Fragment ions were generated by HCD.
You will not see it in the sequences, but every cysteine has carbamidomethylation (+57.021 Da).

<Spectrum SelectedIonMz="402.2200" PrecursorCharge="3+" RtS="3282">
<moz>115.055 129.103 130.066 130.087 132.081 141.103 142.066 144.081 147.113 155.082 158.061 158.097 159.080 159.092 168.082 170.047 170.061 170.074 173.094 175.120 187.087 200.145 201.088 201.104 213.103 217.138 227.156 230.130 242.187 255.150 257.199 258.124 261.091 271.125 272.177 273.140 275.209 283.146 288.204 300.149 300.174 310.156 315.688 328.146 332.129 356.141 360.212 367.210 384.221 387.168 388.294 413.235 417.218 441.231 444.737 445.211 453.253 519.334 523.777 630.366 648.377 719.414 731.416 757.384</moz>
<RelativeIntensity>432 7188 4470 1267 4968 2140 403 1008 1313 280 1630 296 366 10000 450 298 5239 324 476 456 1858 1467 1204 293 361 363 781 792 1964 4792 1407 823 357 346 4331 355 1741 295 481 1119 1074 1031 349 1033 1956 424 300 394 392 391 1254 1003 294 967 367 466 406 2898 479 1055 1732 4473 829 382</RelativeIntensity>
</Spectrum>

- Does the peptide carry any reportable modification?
  No, none.

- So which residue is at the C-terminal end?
  Lysine, i.e. K.

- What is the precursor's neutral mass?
  1203.638 Da [(m/z − 1.00728) × 3].

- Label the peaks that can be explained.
  - 147.113: y1
- 275.209: y2
- 388.294: y3
- 519.334: y4
- 648.377: y5
- 719.414: y6
- 360.212: y6^2+
- 453.253: y7^2+
- 300.174: b2
- 129.103: y1-18
- 130.087: y1-17
- 257.199: y2-18
- 630.366: y5-18
- 315.688: y5-18^2+
- 444.737: y7-17^2+
- 272.177: a2
- 332.129: int. AEM
- 387.168: int. WAE
- 445.211: int. AEML
- 159.092: W immonium

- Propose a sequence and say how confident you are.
  WLWAEMLKK, 90%

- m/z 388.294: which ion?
  m/z 388.294 is identified as y3, representing the last 3 residues (LKK), charge 1+.

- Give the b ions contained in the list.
  b2.

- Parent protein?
  THO complex subunit 6 (THOC6, Q86W42), residues 100 to 108.